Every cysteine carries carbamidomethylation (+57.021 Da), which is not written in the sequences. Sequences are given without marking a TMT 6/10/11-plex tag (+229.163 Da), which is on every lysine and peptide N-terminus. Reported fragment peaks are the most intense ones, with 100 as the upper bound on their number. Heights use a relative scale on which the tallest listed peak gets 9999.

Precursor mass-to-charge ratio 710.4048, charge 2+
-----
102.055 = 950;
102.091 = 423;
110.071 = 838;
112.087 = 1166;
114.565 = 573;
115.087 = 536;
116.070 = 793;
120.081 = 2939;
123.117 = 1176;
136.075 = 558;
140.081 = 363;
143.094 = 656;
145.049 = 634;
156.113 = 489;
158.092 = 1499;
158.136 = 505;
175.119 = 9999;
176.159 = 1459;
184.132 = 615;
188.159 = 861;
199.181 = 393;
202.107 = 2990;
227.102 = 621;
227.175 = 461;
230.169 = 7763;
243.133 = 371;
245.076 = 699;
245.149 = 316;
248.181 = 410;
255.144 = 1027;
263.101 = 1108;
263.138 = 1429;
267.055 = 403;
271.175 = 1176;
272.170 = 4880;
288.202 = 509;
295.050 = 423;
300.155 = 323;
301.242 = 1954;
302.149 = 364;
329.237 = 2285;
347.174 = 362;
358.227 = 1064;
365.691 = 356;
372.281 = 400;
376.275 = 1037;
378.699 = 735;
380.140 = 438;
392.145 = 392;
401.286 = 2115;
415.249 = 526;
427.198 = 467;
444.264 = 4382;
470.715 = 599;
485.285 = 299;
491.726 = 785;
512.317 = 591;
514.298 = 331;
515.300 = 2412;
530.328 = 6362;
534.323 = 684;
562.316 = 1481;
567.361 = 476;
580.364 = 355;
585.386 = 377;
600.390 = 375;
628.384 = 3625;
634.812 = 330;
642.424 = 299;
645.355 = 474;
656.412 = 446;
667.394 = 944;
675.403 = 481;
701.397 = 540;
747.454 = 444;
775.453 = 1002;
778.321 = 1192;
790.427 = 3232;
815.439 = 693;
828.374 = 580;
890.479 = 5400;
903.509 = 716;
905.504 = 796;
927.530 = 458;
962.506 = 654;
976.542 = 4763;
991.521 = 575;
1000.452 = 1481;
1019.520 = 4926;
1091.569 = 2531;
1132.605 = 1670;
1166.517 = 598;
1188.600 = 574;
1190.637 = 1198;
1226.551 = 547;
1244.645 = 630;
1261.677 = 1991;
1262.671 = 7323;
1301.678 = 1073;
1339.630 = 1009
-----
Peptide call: VDALFDELLR (confidence 0.99)
PTMs: only the fixed ones | Share of listed intensity explained: 56% | Cleavages seen: 9 of 9 | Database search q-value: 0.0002 | Protein: FAM69 protein-kinase domain-containing protein (NEMVEDRAFT_v1g119257, A7SI84) | Protein positions: 335-344 | Organism: Nematostella vectensis
Explained peaks: 102.055 is immonium E | 112.087 is immonium R-NH3 | 120.081 is immonium F | 158.092 is y1-NH3 | 175.119 is y1 | 199.181 is int LL-CO | 227.175 is int LL | 230.169 is whole tag | 243.133 is int EL | 245.076 is int DE | 263.101 is int FD | 271.175 is y2-NH3 | 288.202 is y2 | 300.155 is int DAL | 301.242 is a1 | 329.237 is b1 | 392.145 is int FDE | 401.286 is y3 | 444.264 is b2 | 512.317 is y4-H2O | 515.300 is b3 | 530.328 is y4 | 600.390 is a4 | 628.384 is b4 | 645.355 is y5 | 701.397 is parent-H2O++ | 747.454 is a5 | 775.453 is b5 | 890.479 is b6 | 905.504 is y7 | 976.542 is y8 | 991.521 is a7 | 1019.520 is b7 | 1091.569 is y9 | 1132.605 is b8

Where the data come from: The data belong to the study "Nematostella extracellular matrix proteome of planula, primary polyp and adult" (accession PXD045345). The sample was taken from Nematostella vectensis. Sample conditions: material: decellularized mesoglea (extracellular matrix). Protease: trypsin. Mass spectrometer: Q Exactive.